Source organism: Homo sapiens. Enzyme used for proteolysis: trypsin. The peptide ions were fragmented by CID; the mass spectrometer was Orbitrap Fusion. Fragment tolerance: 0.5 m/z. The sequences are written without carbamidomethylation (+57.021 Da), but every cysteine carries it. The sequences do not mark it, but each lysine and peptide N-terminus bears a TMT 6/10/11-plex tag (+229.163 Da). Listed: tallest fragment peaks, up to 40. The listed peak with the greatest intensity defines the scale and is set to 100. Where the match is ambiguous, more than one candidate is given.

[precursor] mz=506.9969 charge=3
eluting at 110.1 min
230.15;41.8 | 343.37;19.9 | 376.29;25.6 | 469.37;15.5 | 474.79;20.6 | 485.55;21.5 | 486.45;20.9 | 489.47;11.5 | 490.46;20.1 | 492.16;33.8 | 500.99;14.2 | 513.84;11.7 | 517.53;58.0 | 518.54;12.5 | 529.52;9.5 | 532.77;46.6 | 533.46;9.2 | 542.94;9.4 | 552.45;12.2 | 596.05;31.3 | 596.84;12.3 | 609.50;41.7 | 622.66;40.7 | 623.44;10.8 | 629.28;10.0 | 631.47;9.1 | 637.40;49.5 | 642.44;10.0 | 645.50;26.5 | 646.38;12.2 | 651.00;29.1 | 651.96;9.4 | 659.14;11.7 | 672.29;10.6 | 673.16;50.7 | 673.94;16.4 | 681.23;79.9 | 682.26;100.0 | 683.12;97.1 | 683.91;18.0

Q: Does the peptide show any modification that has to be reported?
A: Modifications to report: none.

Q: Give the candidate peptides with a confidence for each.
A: VSFLKPLTR (prob. 0.95)

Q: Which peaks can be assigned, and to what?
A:
517.53,b5++
673.16,b8++
622.66,b7++
596.05,y8++
552.45,y7++

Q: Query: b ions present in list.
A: b5, b7 and b8.

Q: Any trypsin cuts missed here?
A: Count: 0.